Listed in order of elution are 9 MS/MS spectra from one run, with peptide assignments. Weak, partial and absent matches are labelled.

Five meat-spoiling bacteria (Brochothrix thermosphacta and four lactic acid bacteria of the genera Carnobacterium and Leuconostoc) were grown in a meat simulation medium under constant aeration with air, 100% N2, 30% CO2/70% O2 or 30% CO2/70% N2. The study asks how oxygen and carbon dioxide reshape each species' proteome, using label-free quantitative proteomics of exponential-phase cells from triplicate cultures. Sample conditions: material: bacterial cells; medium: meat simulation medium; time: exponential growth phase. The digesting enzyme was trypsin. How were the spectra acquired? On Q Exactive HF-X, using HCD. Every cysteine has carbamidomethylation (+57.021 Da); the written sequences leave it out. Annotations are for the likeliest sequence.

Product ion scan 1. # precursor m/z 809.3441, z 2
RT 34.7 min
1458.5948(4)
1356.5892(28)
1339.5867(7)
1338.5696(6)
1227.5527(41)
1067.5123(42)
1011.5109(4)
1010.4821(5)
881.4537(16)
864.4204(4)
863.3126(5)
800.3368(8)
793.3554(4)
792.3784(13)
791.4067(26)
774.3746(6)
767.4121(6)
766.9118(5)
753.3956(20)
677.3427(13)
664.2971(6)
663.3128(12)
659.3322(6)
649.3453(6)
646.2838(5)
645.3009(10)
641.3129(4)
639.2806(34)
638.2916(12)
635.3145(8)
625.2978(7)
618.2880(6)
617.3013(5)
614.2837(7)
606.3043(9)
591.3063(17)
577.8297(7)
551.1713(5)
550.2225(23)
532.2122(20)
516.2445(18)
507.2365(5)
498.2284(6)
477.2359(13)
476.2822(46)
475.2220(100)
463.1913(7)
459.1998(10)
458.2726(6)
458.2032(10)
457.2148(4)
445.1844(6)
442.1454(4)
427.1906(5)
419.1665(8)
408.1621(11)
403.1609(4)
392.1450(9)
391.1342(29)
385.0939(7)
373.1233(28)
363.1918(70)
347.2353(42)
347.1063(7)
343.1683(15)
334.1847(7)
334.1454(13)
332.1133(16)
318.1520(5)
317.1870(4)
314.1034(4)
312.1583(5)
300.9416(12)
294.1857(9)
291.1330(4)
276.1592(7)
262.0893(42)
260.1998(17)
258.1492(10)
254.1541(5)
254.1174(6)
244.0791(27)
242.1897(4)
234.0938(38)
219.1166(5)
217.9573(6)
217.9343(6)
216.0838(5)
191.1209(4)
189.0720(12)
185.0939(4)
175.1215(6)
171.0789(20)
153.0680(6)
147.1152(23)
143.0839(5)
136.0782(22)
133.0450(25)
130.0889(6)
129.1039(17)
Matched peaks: y1 +K = 147.1152, y2 +T[Formyl] = 276.1592, y3 +S = 363.1918, y4 +I = 476.2822, y6 +NY = 753.3956, y7 +Q = 881.4537, y8 +E = 1010.4821, y9 +G = 1067.5123, y10 +C = 1227.5527, y10^2 = 614.2837, y11 +E = 1356.5892, b2 +CT = 262.0893, b3 +E = 391.1342, b4 +C = 551.1713, y1-H2O = 129.1039, y1-NH3 = 130.0889, y2-H2O = 258.1492, y4-H2O = 458.2726, y7-NH3 = 864.4204, y11-H2O = 1338.5696, b2-H2O = 244.0791, b3-H2O = 373.1233, a1 = 133.0450, a2 = 234.0938, precursor-H2O^2 = 800.3368, int. ECG = 347.1063, imm. Y = 136.0782
Candidates:
1. CTECGEQNYIST[Formyl]K	fairly confident
Molecular formula: C64H100N18O27S2
Error: +17.9 ppm
Intensity explained: 43%
Neutral mass: 1616.674 Da

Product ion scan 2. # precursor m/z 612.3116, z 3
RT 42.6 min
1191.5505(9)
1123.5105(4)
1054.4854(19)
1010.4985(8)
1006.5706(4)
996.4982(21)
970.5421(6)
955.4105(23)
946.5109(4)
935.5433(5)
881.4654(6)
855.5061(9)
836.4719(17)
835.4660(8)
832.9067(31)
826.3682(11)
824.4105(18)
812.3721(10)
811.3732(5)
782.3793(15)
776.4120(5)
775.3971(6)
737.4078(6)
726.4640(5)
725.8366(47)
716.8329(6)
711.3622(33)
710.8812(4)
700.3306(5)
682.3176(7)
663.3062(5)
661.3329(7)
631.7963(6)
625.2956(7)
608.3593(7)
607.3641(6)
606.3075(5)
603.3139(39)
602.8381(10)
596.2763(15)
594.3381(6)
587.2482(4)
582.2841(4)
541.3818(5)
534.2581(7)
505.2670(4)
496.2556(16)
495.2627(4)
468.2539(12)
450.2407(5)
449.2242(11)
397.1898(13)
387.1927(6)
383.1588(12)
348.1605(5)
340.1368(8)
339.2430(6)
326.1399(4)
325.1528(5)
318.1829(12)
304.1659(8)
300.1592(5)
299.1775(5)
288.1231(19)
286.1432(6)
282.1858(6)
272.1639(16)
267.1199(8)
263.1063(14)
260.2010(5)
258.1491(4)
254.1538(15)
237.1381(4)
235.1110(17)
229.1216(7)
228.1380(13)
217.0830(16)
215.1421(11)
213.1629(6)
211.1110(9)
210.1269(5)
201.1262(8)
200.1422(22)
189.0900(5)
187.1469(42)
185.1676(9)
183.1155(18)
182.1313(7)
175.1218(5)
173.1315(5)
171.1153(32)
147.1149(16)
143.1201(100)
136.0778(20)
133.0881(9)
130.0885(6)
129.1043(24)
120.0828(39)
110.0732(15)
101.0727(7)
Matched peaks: y1 +R = 175.1218, y2 +T[Formyl] = 304.1659, y4 +TE = 534.2581, y5 +E = 663.3062, y6 +Y = 826.3682, y7 +E = 955.4105, y8 +V = 1054.4854, y9 +H = 1191.5505, y9^2 = 596.2763, y10^2 +A = 631.7963, y11^2 +T = 682.3176, y12^2 +S = 725.8366, y13^2 +I = 782.3793, y14^2 +T = 832.9067, b2 +GI = 171.1153, b3 +T = 272.1639, y12-H2O^2 = 716.8329, b3-H2O = 254.1538, a2 = 143.1201, precursor-H2O^3 = 606.3075, int. STAH = 397.1898, imm. H = 110.0732, imm. Y = 136.0778
Candidates:
1. GITISTAHVEYETET[Formyl]R	leaning
2. GITISTAHVEYET[Formyl]ETR	doubtful
The doubt is over which residue is modified.
Neutral mass: 1833.913 Da

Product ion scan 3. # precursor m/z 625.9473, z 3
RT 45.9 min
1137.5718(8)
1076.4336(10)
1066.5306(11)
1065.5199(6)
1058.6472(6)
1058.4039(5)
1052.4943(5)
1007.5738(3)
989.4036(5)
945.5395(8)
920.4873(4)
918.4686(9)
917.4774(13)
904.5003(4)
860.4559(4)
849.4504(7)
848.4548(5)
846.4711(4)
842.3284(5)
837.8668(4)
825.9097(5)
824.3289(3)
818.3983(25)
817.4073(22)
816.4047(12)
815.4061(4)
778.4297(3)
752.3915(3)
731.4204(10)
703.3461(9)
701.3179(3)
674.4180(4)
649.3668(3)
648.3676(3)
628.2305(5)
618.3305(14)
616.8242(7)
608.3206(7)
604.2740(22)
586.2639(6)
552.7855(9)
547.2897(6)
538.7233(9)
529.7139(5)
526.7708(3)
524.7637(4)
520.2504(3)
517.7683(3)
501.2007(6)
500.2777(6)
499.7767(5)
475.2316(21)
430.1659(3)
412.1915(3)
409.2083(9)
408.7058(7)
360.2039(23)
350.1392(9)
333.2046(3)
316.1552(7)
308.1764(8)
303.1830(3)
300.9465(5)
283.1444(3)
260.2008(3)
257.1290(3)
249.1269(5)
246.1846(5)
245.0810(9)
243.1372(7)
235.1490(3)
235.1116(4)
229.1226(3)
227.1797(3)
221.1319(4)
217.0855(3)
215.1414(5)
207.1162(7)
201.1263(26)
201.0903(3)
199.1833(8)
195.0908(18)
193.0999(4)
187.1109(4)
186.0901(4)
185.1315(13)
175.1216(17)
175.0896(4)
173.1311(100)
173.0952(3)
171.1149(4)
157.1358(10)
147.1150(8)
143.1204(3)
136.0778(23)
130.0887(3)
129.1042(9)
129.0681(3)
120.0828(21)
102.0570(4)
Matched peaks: y1 +R = 175.1216, y2 +Q = 303.1830, y3 +G = 360.2039, y4 +D = 475.2316, y5 +E = 604.2740, y6 +V = 703.3461, y7 +D[Cation:Al] = 842.3284, y8 +F = 989.4036, y9 +S = 1076.4336, y9^2 = 538.7233, b2 +SL = 201.1263, b3 +D = 316.1552, b7 = 701.3179, y5-H2O = 586.2639, y7-H2O = 824.3289, y9-H2O^2 = 529.7139, a2 = 173.1311, int. GQA = 257.1290, int. DEGQ = 430.1659, imm. E = 102.0570, imm. F = 120.0828
Candidates:
1. SLDEGQAVSFDVEDGQR with an aluminium ion in place of three protons (+23.958 Da); the site is not settled	fairly confident
Neutral mass: 1874.820 Da

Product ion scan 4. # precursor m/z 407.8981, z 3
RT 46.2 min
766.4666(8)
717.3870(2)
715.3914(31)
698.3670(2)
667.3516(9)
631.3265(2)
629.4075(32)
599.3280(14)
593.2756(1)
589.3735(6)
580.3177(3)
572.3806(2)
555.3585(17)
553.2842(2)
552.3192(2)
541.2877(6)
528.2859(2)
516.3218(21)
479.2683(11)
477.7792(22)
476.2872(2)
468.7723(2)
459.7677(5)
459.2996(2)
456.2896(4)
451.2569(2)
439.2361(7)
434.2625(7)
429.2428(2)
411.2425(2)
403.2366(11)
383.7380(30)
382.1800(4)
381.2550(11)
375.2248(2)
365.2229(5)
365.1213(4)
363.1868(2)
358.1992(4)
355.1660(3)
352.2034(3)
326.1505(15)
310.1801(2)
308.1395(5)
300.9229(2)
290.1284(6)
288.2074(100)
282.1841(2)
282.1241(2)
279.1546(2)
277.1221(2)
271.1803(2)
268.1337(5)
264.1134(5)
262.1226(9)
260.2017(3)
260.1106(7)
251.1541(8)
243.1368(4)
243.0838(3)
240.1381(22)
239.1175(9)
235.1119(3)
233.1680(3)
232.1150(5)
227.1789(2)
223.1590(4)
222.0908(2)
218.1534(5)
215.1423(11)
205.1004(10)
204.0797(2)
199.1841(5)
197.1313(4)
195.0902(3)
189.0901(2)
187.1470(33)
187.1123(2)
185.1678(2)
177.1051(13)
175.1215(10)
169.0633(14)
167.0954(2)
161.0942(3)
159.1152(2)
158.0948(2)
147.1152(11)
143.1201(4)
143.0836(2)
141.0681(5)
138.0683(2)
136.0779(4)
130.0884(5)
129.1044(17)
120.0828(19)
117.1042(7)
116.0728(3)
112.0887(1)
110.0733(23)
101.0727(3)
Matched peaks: y1 +R = 175.1215, y2 +L = 288.2074, y3 +D = 403.2366, y4 +L = 516.3218, y5 +L = 629.4075, y6 +H = 766.4666, y6^2 = 383.7380, y7^2 +T = 434.2625, y8^2 +S = 477.7792, b2 +[Glu->pyro-Glu]-EG = 169.0633, b3 +V = 268.1337, b4 +S = 355.1660, b6 +TH = 593.2756, y1-NH3 = 158.0948, y2-NH3 = 271.1803, y6-NH3^2 = 375.2248, y8-H2O^2 = 468.7723, a2 = 141.0681, a3 = 240.1381, int. VS-CO = 159.1152, int. ST-CO = 161.0942, int. VS = 187.1123, int. ST = 189.0901, int. LL-CO = 199.1841, int. HL-CO = 223.1590, int. LL = 227.1789, int. TH = 239.1175, int. HL = 251.1541, int. STH-H2O = 308.1395, int. STH = 326.1505, int. THL = 352.2034, int. STHL = 439.2361, int. HLLD = 479.2683, imm. H = 110.0733, imm. R-NH3 = 112.0887
Candidates:
1. [Glu->pyro-Glu]-EGVSTHLLDLR	leaning
Neutral mass: 1220.672 Da

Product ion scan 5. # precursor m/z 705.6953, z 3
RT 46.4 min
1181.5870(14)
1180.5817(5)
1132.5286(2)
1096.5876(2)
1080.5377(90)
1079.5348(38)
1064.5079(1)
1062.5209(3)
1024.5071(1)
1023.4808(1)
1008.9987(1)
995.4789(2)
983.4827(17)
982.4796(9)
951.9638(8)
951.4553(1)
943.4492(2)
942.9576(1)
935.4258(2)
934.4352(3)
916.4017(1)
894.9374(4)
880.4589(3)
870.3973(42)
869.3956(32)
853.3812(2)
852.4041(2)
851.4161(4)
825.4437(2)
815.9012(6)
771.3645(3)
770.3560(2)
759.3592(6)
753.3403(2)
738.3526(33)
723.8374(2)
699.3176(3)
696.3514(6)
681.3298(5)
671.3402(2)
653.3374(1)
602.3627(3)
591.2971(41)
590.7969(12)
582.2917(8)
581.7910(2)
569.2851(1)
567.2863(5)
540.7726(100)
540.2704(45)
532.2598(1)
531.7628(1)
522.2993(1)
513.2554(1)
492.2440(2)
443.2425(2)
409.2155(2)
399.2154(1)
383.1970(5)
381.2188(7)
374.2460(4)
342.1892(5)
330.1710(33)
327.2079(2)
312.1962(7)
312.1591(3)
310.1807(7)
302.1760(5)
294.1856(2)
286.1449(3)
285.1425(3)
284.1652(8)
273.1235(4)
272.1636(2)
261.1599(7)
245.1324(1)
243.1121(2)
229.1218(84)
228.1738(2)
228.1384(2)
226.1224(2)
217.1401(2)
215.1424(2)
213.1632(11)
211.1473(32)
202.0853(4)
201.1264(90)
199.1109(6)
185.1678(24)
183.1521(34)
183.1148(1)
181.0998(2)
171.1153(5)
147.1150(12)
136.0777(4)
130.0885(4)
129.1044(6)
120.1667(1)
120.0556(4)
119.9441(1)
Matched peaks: y1 +K = 147.1150, y2 +N = 261.1599, y3 +I = 374.2460, y5 +LD = 602.3627, y7 +YD = 880.4589, y8 +N[Deamidated] = 995.4789, y12^2 = 723.8374, y13^2 +A = 759.3592, y14^2 +I = 815.9012, y15^2 +A = 851.4161, y16^2 +S = 894.9374, y17^2 +N = 951.9638, b2 +VL = 213.1632, b3 +N = 327.2079, y1-H2O = 129.1044, y1-NH3 = 130.0885, y17-H2O^2 = 942.9576, y17-NH3^2 = 943.4492, b3-NH3 = 310.1807, a2 = 185.1678, imm. Y = 136.0777
Candidates:
1. VLNSAIANAEHN[Deamidated]YDLDINK	fairly confident
Molecular formula: C91H143N25O33
Error: +17.0 ppm
Intensity explained: 12%
Neutral mass: 2114.064 Da

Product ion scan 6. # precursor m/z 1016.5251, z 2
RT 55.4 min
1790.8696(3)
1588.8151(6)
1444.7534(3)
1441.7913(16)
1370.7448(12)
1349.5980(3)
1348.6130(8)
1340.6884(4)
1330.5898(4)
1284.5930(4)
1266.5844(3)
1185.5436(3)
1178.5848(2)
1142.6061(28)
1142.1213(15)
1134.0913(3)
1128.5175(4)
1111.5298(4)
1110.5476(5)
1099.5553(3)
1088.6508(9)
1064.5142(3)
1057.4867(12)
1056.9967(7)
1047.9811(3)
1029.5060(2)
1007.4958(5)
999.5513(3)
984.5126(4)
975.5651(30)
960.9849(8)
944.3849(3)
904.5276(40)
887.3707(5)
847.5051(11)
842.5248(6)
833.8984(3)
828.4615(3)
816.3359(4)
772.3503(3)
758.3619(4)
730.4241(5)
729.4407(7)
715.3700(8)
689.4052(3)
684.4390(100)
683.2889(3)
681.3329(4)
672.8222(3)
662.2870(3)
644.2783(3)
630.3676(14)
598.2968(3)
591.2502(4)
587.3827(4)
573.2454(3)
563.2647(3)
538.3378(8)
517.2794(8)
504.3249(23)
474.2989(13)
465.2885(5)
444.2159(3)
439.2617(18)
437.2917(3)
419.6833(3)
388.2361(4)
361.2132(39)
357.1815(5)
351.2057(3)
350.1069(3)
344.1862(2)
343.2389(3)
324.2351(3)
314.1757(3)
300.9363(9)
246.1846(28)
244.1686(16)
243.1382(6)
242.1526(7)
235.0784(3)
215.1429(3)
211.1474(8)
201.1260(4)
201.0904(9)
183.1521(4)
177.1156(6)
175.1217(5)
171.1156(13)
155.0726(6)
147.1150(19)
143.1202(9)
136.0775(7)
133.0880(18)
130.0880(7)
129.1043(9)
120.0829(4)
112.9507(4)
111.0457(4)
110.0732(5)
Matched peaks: y1 +K = 147.1150, y2 +V = 246.1846, y3 +D = 361.2132, y4 +I = 474.2989, y5 +L = 587.3827, y6 +P = 684.4390, y7 +Y = 847.5051, y8 +G = 904.5276, y9 +A = 975.5651, y10 +L = 1088.6508, y13 +N[Ammonia-loss]GQ = 1370.7448, y14 +A = 1441.7913, y15 +M[Oxidation] = 1588.8151, y17 +DS = 1790.8696, b2 +GL = 171.1156, b3 +A = 242.1526, b4 +D = 357.1815, b5 +S = 444.2159, b6 +M[Oxidation] = 591.2502, b7 +A = 662.2870, b9 +N[Ammonia-loss]G = 816.3359, b10 +Q = 944.3849, b11 +L = 1057.4867, b12 +A = 1128.5175, b13 +G = 1185.5436, b14 +Y = 1348.6130, y1-H2O = 129.1043, y1-NH3 = 130.0880, y3-NH3 = 344.1862, b6-H2O = 573.2454, b7-H2O = 644.2783, b12-CH4SO = 1064.5142, b14-H2O = 1330.5898, a2 = 143.1202, int. PL-CO = 183.1521, int. PL = 211.1474, int. SM[Oxidation] = 235.0784, int. PLI = 324.2351, int. DSM[Oxidation] = 350.1069, int. PLID = 439.2617, imm. Y = 136.0775
Candidates:
1. GLADSM[Oxidation]AN[Ammonia-loss]GQLAGYPLIDVK	tentative
2. GLADSM[Oxidation]ANGQ[Ammonia-loss]LAGYPLIDVK	doubtful
The doubt is over which residue is modified.
Neutral mass: 2031.036 Da

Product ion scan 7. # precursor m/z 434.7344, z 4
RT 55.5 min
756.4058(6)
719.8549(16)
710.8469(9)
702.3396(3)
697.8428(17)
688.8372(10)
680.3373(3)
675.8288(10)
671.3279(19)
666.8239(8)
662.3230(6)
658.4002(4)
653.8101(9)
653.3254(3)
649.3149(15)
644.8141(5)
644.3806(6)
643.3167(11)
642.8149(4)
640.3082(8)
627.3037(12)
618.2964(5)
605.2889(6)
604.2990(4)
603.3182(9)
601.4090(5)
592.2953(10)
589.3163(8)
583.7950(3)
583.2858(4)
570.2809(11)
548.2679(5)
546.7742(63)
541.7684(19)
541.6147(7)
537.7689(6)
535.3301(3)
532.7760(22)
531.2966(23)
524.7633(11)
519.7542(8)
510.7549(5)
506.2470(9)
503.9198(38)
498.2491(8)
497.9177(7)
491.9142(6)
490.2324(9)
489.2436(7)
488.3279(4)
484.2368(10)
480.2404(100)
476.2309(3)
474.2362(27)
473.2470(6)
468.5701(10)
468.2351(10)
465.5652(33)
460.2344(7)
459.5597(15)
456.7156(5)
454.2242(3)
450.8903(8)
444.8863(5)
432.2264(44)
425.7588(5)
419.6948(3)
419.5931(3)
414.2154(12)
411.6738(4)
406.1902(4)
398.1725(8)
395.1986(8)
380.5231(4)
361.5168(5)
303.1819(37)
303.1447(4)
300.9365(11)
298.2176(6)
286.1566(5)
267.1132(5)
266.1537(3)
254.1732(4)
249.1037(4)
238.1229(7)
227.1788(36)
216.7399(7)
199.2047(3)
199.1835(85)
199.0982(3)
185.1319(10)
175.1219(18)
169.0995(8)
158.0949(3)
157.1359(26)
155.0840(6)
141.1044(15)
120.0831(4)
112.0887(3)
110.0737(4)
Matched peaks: y1 +R = 175.1219, y2 +Q = 303.1819, y3 +E = 432.2264, y4 +V = 531.2966, y4^2 = 266.1537, y5 +L = 644.3806, y6^2 +E[Cation:Ca] = 406.1902, y7^2 +T = 456.7156, y8^2 +V = 506.2470, y9^2 +A = 541.7684, y10^2 +T = 592.2953, y11^2 +T = 642.8149, y12^2 +G = 671.3279, y13^2 +P = 719.8549, b2 +LL = 227.1788, b3 +A = 298.2176, y1-NH3 = 158.0949, y2-NH3 = 286.1566, y3-H2O = 414.2154, y10-H2O^2 = 583.2858, y12-H2O^2 = 662.3230, y13-H2O^2 = 710.8469, b6-H2O = 535.3301, a2 = 199.1835, imm. R-NH3 = 112.0887
Candidates:
1. LLAPGTTAVTELVEQR plus a calcium ion in place of two protons (+37.947 Da), site not determined	fairly confident
Neutral mass: 1734.908 Da

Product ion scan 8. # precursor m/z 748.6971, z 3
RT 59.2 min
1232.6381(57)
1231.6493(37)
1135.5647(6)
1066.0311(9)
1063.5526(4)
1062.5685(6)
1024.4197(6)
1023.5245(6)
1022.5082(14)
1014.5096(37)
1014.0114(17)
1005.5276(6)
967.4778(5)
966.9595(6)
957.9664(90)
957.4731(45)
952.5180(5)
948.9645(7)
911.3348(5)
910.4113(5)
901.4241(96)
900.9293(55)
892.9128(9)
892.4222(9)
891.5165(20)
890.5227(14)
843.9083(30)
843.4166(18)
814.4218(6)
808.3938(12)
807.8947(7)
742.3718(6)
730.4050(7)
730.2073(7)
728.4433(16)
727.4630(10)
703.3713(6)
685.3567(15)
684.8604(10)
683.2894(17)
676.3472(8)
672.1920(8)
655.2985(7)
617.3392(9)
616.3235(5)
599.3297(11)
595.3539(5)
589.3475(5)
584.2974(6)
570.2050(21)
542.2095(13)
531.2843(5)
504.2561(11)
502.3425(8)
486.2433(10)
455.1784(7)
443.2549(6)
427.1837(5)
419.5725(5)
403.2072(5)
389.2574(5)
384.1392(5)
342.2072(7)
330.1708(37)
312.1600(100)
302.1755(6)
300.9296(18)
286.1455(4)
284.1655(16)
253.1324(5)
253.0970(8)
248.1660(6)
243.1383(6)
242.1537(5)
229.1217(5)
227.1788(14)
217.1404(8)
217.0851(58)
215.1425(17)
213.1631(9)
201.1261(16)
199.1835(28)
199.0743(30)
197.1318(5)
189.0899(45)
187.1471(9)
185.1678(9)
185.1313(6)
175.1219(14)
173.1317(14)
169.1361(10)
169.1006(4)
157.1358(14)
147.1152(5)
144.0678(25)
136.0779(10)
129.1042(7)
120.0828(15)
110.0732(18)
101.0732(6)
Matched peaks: y1 +R = 175.1219, y3 +TI = 389.2574, y4 +L = 502.3425, y6 +PQ[Deamidated] = 728.4433, y7 +Y = 891.5165, y10 +PED = 1232.6381, y11^2 +H = 685.3567, y13^2 +MD = 808.3938, y14^2 +A = 843.9083, y15^2 +D = 901.4241, y16^2 +L = 957.9664, y17^2 +L = 1014.5096, b2 +DT = 217.0851, b3 +L = 330.1708, b4 +L = 443.2549, y11-H2O^2 = 676.3472, y15-H2O^2 = 892.4222, y15-NH3^2 = 892.9128, y16-H2O^2 = 948.9645, b2-H2O = 199.0743, b3-H2O = 312.1600, a2 = 189.0899, a3 = 302.1755, int. TL-CO = 187.1471, int. TL-H2O = 197.1318, int. LL-CO = 199.1835, int. LD-CO = 201.1261, int. TL = 215.1425, int. LL = 227.1788, int. LD = 229.1217, int. Q[Deamidated]L = 243.1383, int. DH = 253.0970, int. LLD = 342.2072, int. MDH = 384.1392, int. AMDH = 455.1784, imm. H = 110.0732, imm. Y = 136.0779
Candidates:
1. DTLLDAMDHPEDYPQ[Deamidated]LTIR	leaning
2. DTLLDAMDHPEDYPQLTIR via the M+1 peak	doubtful
The 1 Da shift has two readings: isotope or deamidation.
Neutral mass: 2243.069 Da

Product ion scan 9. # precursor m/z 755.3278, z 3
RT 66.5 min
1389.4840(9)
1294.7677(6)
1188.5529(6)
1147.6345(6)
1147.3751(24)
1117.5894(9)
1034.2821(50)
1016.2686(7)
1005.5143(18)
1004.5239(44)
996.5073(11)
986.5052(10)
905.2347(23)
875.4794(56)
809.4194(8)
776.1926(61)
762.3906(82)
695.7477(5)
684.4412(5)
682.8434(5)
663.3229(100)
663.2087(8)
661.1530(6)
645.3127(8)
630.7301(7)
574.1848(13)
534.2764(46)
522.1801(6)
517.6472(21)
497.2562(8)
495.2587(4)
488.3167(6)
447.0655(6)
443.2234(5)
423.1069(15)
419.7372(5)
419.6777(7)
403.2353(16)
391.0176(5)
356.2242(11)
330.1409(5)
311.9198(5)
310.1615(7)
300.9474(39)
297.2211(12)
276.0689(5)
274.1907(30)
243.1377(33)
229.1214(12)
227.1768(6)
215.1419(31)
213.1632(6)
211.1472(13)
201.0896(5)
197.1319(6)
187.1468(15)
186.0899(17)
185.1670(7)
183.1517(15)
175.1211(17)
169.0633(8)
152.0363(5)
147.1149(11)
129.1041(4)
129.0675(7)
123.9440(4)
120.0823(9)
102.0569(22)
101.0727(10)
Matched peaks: y1 +R = 175.1211, y2 +V = 274.1907, y3 +E = 403.2353, y4 +M = 534.2764, y5 +E = 663.3229, y6 +V = 762.3906, y7 +L = 875.4794, y8 +E = 1004.5239, b2 +CD = 276.0689, b3 +M[Oxidation] = 423.1069, b4 +V = 522.1801, b5 +D[Cation:Al] = 661.1530, b6 +D = 776.1926, b7 +E = 905.2347, b8 +E = 1034.2821, b9 +L = 1147.3751, b11 +LE = 1389.4840, y5-H2O = 645.3127, y8-H2O = 986.5052, b8-H2O = 1016.2686, int. LV-CO = 185.1670, int. LV = 213.1632, int. EL-CO = 215.1419, int. LL = 227.1768, int. VE = 229.1214, int. EL = 243.1377, int. ELL = 356.2242, imm. E = 102.0569
Candidates:
1. CDM[Oxidation]VDDEELLELVEMEVR + an aluminium ion in place of three protons (+23.958 Da) (site open)	fairly confident
Neutral mass: 2262.962 Da